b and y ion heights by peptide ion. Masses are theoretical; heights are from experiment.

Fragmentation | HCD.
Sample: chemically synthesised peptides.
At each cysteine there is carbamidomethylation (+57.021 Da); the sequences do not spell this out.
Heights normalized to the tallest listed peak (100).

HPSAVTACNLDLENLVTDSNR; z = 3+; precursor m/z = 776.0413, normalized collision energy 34
175.119 : 27 y_1
235.119 : 41 b_2
289.162 : 4 y_2
297.156 : 3 b_6++
332.674 : 6 b_7++
376.194 : 50 y_3
393.188 : 5 b_4
412.690 : 2 b_8++
469.711 : 7 b_9++
491.221 : 21 y_4
492.257 : 24 b_5
526.253 : 6 b_10++
583.767 : 7 b_11++
592.269 : 89 y_5
593.304 : 11 b_6
640.309 : 3 b_12++
664.341 : 32 b_7
691.337 : 100 y_6
804.421 : 29 y_7
818.393 : 3 b_15++
824.372 : 24 b_8
918.451 : 58 b_17++
918.464 : 58 y_8
938.415 : 34 b_9
1047.506 : 47 y_9
1051.499 : 13 b_10
1160.591 : 22 y_10
1166.526 : 37 b_11
1275.618 : 33 y_11
1279.610 : 7 b_12
1408.653 : 7 b_13
1522.695 : 3 b_14

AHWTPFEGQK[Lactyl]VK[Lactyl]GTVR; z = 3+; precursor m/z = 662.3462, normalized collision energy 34
175.119 : 37 y_1
209.103 : 37 b_2
274.187 : 5 y_2
316.690 : 5 y_5++
366.224 : 7 y_6++
375.235 : 8 y_3
395.183 : 22 b_3
432.257 : 70 y_4
435.201 : 3 b_7++
466.282 : 6 y_7++
496.230 : 37 b_4
530.311 : 2 y_8++
593.283 : 4 b_5
627.799 : 6 b_10++
632.373 : 100 y_5
677.333 : 4 b_11++
731.441 : 91 y_6
740.352 : 14 b_6
869.394 : 11 b_7
931.557 : 53 y_7
1054.474 : 16 b_9
1059.616 : 7 y_8
1116.637 : 14 y_9
1245.680 : 5 y_10
1254.590 : 10 b_10
1353.659 : 4 b_11

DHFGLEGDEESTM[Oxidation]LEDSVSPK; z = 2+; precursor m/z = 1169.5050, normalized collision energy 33
147.113 : 9 y_1
244.166 : 46 y_2
253.093 : 100 b_2
331.198 : 42 y_3
400.162 : 65 b_3
457.183 : 38 b_4
517.298 : 35 y_5
570.267 : 25 b_5
632.325 : 22 y_6
699.310 : 35 b_6
761.368 : 15 y_7
871.358 : 12 b_8